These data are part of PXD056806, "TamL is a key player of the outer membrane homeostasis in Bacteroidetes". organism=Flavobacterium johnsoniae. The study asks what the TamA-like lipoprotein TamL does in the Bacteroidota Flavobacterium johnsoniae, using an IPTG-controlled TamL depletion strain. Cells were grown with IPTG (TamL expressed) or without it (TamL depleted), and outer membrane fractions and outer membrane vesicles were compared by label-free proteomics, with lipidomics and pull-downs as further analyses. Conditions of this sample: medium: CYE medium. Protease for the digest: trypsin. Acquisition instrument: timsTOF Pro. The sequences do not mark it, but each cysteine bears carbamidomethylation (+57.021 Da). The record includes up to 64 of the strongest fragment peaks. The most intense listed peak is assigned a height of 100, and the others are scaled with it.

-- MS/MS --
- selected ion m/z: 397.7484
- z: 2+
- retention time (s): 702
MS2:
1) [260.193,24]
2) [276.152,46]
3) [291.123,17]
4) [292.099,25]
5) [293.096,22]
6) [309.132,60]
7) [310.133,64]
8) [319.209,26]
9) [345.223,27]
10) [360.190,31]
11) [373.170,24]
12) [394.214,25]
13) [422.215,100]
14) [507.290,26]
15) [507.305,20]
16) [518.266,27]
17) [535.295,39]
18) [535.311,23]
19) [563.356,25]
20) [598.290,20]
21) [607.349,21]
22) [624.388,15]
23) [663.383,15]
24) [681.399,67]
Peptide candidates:
#1 IGNHIIK [high, 90%]
Calculated mass: 793.4810 Da
Share of listed intensity explained: 43%
Cleavages seen: 4 of 6
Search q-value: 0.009
Source protein: DNA 3'-5' helicase (SAMN05444388_11650, A0A1M5V8W7)
Order not fixed by the main ion series: N3-H4, I6-K7
Interpreted peaks: 260.193 -> y2+ | 624.388 -> y5+ | 681.399 -> y6+ | 422.215 -> b4+ | 535.295 -> b5+ | 607.349 -> y5-NH3+ | 518.266 -> b5-NH3+ | 394.214 -> a4+ | 507.305 -> a5+